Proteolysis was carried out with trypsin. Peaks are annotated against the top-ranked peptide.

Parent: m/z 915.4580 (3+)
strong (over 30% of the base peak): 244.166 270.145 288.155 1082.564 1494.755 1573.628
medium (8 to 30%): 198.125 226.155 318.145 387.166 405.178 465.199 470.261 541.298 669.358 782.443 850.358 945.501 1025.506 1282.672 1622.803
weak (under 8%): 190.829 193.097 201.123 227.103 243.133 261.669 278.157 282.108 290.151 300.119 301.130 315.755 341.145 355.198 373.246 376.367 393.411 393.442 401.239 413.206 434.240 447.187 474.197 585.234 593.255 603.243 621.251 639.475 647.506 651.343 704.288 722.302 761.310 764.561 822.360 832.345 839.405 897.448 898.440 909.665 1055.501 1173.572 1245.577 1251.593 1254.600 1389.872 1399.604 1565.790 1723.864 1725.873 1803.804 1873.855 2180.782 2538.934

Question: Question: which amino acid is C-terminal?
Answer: K = lysine.

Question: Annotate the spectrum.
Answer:
y2: 244.166
y4: 470.261
y5: 541.298
y6: 669.358
y7: 782.443
y8: 945.501
y9: 1082.564
y11: 1282.672
y13: 1494.755
y14: 1565.790
y15: 1622.803
y16: 1723.864
b3: 288.155
b4: 401.239
y2-H2O: 226.155
y3-H2O: 355.198
y6-H2O: 651.343
b3-H2O: 270.145
a4: 373.246
int(SL): 201.123
int(PE): 227.103
int(PDS-H2O): 282.108
int(PDS): 300.119
int(HY): 301.130
int(PGY): 318.145
int(GAPD): 341.145
int(PGYS): 405.178
int(PDSI): 413.206
int(PGYSSE): 621.251

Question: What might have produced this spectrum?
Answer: SSLLPGYSSETGAPDSIHYIQAPEPK (confidence 0.90)

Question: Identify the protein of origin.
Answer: Isoleucine--tRNA ligase, cytoplasmic (A0A3Q0KEX5), residues 813 to 838.

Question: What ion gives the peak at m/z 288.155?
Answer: m/z: 288.155 | Ion: b3 | Description: the first 3 residues (SSL), charge 1+

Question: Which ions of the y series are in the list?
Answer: y2, y4, y5, y6, y7, y8, y9, y11, y13, y14, y15 and y16.